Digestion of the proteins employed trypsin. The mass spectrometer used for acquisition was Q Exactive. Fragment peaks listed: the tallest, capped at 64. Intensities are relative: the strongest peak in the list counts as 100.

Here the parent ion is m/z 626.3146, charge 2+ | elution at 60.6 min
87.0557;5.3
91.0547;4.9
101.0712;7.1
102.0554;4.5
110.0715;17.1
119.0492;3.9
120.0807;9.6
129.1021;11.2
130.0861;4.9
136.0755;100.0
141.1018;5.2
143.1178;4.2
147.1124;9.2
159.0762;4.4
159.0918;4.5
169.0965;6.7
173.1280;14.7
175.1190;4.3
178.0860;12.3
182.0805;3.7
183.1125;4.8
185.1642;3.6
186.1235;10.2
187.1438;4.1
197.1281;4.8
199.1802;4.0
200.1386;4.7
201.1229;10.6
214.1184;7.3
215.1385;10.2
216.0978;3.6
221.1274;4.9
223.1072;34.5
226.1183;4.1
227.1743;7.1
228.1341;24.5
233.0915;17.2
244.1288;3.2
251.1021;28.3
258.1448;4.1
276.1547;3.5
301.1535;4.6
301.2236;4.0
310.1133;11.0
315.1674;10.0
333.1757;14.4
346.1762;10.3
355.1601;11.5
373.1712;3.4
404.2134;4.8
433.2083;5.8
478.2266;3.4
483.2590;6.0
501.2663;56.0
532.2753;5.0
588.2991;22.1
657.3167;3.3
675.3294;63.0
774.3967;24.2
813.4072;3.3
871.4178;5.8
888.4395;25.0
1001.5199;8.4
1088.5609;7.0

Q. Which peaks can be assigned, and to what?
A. 147.11 y1+; 276.15 y2+; 333.18 y3+; 404.21 y4+; 501.27 y5+; 588.30 y6+; 675.33 y7+; 774.40 y8+; 888.44 y9+; 1001.52 y10+; 1088.56 y11+; 251.10 b2+; 478.23 b4+; 129.10 y1-H2O+; 130.09 y1-NH3+; 258.14 y2-H2O+; 315.17 y3-H2O+; 483.26 y5-H2O+; 657.32 y7-H2O+; 871.42 y9-NH3+; 233.09 b2-H2O+; 346.18 b3-H2O+; 223.11 a2+; 141.10 internal PA-CO; 169.10 internal PA; 173.13 internal SL-CO; 183.11 internal SL-H2O; 186.12 internal NV-CO; 200.14 internal LN-CO; 201.12 internal SL; 214.12 internal NV; 226.12 internal PAG; 228.13 internal LN; 355.16 internal PAGE; 87.06 imm(N); 102.06 imm(E); 136.08 imm(Y)

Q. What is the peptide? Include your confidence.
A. YSLNVSSPAGEK
Est. probability: 0.99

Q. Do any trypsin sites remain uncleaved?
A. Count: 0.